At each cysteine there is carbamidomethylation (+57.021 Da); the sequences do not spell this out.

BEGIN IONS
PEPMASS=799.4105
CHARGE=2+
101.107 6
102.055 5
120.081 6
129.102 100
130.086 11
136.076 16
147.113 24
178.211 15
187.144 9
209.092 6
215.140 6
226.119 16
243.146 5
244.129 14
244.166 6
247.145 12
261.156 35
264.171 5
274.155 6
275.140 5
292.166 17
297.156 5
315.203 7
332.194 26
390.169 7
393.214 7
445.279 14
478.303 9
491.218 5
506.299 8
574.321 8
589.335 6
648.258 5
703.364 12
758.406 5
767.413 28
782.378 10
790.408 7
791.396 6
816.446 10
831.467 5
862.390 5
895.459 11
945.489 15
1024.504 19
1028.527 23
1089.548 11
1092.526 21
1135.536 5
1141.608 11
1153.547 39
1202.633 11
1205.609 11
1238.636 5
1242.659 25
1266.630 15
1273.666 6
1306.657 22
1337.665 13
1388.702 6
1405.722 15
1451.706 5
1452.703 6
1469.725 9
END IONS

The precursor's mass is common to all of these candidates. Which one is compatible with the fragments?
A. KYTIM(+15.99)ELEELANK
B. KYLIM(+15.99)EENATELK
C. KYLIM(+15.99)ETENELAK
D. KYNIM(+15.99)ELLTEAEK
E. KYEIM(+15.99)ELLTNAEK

A, namely KYTIM(+15.99)ELEELANK. Matched b and y fragment ions: 22 for A, 5 for B, 9 for C, 5 for D and 5 for E.

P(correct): 0.99
Identified fragments: a1 at 101.107; imm(E) at 102.055; y1-H2O at 129.102; y1-NH3 at 130.086; imm(Y) at 136.076; y1 at 147.113; internal TI-CO at 187.144; internal TI at 215.140; y2-H2O at 243.146; y2-NH3 at 244.129; y2 at 261.156; a2 at 264.171; b2-H2O at 274.155; b2-NH3 at 275.140; b2 at 292.166; y3 at 332.194; internal IM(+15.99)E at 390.169; b3 at 393.214; y4 at 445.279; a4 at 478.303; internal TIM(+15.99)E at 491.218; b4 at 506.299; y5 at 574.321; b5-CH4SO at 589.335; y6 at 703.364; precursor-CH4SO++ at 767.413; b6 at 782.378; precursor-H2O++ at 790.408; y7 at 816.446; b7-CH4SO at 831.467; b7 at 895.459; y8 at 945.489; b8 at 1024.504; y9-CH4SO at 1028.527; b9-CH4SO at 1089.548; y9 at 1092.526; b9-H2O at 1135.536; y10-CH4SO at 1141.608; b9 at 1153.547; b10-CH4SO at 1202.633; y10 at 1205.609; a10 at 1238.636; y11-CH4SO at 1242.659; b10 at 1266.630; b11-CH4SO at 1273.666; y11 at 1306.657; b11 at 1337.665; y12-CH4SO at 1405.722; b12 at 1451.706; y12-NH3 at 1452.703; y12 at 1469.725